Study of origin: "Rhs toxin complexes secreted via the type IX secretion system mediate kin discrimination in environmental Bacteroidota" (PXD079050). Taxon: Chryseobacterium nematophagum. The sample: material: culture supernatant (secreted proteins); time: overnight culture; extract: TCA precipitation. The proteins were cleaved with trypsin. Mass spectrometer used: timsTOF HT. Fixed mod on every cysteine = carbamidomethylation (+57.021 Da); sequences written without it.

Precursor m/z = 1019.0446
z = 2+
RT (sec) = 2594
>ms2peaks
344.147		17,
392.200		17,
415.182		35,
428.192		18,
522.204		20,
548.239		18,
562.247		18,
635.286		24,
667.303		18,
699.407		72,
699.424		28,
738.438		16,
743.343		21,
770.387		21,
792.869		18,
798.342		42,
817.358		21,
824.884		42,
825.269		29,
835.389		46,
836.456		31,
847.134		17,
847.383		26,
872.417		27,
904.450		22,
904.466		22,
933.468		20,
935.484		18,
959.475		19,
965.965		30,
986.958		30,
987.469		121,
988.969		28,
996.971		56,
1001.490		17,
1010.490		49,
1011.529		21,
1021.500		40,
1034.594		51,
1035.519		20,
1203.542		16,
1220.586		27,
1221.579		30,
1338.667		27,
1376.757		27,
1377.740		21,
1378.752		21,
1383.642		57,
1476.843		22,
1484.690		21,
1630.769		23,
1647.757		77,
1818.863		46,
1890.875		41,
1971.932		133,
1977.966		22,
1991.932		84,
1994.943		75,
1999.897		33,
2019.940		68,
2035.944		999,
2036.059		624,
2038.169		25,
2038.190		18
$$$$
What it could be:
1. IDDAFVGEGVVVHPNIVEK (confidence 90%)
Modifications: none | Elemental formula: C92H145N23O29 | Explained intensity: 8% | Source protein: DUF4861 domain-containing protein (D1632_05810, A0A3M7LB06) | Position in protein: 311-329 | Protein's organism: Chryseobacterium nematophagum | Precursor neutral mass: 2036.075 Da
Interpreted peaks:
mz,ion
699.41,y6
1034.59,y9
415.18,b4
836.46,y7
1338.67,b13
1376.76,y13
847.38,b8
562.25,b5
344.15,b3